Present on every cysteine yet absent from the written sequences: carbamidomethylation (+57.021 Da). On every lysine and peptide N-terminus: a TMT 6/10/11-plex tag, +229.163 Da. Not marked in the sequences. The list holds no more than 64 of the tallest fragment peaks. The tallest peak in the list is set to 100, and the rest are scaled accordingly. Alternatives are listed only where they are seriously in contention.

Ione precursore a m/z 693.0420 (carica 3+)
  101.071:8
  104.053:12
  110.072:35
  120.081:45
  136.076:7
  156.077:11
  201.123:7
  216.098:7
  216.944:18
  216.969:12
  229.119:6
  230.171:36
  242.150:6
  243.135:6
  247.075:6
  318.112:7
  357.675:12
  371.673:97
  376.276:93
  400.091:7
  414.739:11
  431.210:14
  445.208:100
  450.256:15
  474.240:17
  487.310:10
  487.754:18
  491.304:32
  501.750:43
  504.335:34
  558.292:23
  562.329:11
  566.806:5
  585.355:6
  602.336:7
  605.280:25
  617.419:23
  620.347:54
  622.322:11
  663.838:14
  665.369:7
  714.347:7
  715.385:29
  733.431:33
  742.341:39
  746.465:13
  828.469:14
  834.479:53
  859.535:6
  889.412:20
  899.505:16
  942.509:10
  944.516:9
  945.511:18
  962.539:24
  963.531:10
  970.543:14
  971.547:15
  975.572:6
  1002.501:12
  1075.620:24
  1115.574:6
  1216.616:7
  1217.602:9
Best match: EDMHFILQTLEDK - very high
Mods: only the fixed ones
Theoretical neutral mass: 2076.0967 Da
Mass error: +3.6 ppm
Bond coverage: 11 of 12
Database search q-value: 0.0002
Protein: Ribonuclease P/MRP subunit p38 (Rpp38, A0A8I6ACC6)
Position in protein: 47-59
Neutral mass: 2076.104 Da
Order taken from the database: E1-D2
Labelled peaks:
376.276	y1
491.304	y2
620.347	y3
733.431	y4
834.479	y5
962.539	y6
1075.620	y7
474.240	b2
605.280	b3
742.341	b4
371.673	b4^2+
889.412	b5
445.208	b5^2+
1002.501	b6
501.750	b6^2+
1115.574	b7
558.292	b7^2+
622.322	b8^2+
602.336	y3-18
945.511	y6-17
663.838	b9-18^2+
714.347	a4
242.150	int(LQ)
243.135	int(LE)
247.075	int(DM)
101.071	Q immonium
104.053	M immonium
110.072	H immonium
120.081	F immonium
230.171	cleaved tag
Apparently also in the isolation window: ELENLAAMDLELQK [z=3] - y2 504.335, y3 617.419, b4 715.385, y4 746.465, b5 828.469, b6 899.505, b7 970.543, b9 1216.616

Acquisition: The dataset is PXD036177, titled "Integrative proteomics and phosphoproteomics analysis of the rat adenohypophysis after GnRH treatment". Biological source: Rattus norvegicus. Experimental condition: material: adenohypophysis; multiplexed conditions: negative control and GnRH (gonadorelin) treated. Peptides were generated by digestion with trypsin. Fragment spectra were generated by HCD and measured on Q Exactive HF.